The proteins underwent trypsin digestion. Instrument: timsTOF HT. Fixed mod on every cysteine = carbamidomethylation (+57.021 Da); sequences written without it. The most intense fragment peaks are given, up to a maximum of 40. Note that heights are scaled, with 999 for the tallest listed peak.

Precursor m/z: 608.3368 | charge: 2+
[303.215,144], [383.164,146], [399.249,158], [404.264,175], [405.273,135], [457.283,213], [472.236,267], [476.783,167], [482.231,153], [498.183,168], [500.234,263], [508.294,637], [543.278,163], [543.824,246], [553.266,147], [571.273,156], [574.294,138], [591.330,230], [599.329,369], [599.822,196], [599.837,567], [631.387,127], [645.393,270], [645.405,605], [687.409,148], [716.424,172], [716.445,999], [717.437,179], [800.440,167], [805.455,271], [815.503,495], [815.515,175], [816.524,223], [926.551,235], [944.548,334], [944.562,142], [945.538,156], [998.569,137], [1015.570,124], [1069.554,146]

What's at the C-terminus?
Lysine, symbol K.

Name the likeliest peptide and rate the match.
  EAAEVALQTRK	0.99

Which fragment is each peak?
303.215 = y2, 399.249 = y7-H2O²⁺, 404.264 = y3, 482.231 = b5-H2O, 500.234 = b5, 508.294 = y9²⁺, 543.278 = a6, 543.824 = y10²⁺, 553.266 = b6-H2O, 571.273 = b6, 599.329 = prec-H2O²⁺, 599.822 = prec-NH3²⁺, 645.405 = y5, 716.445 = y6, 815.515 = y7, 926.551 = y8-H2O, 944.548 = y8, 998.569 = y9-NH3, 1015.570 = y9, 1069.554 = b10

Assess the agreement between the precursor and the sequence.
m/z (calc) = 608.3382; error = -2.3 ppm.

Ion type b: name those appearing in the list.
b5, b6 and b10.